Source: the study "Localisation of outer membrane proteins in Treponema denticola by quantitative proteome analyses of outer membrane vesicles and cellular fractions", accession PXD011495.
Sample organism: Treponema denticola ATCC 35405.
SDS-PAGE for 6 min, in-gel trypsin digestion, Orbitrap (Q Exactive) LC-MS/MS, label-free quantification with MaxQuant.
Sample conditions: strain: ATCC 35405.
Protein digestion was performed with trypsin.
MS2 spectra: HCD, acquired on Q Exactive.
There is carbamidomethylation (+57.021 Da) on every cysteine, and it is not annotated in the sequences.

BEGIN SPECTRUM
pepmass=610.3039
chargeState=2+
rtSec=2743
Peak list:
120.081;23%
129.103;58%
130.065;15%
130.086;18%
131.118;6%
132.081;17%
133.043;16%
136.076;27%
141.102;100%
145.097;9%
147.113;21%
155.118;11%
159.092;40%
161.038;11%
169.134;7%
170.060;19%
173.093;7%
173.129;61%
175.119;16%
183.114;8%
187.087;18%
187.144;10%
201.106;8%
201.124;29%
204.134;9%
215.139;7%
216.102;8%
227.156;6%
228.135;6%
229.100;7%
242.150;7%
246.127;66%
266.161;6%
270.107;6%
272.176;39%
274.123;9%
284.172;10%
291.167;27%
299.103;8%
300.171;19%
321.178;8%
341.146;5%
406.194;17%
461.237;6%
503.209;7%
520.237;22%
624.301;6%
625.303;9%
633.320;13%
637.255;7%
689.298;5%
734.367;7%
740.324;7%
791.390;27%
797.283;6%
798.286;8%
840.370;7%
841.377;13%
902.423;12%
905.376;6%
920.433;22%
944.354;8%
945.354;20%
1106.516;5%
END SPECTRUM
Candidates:
1. IWEGTLNDSGK: 99%
Modified residues: none; Molecular formula: C53H82N14O19; Calculated monoisotopic mass: 1218.5881 Da; Matched intensity: 35%; Protein match: Alpha-2-macroglobulin family protein (TDE_2137, Q73KT0); Taxon: Treponema denticola; Precursor neutral mass: 1218.593 Da; Stretches of unproven order: none
Marked peaks: 147.113 y1, 204.134 y2, 291.167 y3, 406.194 y4, 520.237 y5, 633.320 y6, 734.367 y7, 791.390 y8, 920.433 y9, 1106.516 y10, 300.171 b2, 129.103 y1-H2O, 130.086 y1-NH3, 503.209 y5-NH3, 902.423 y9-H2O, 272.176 a2, 159.092 imm(W)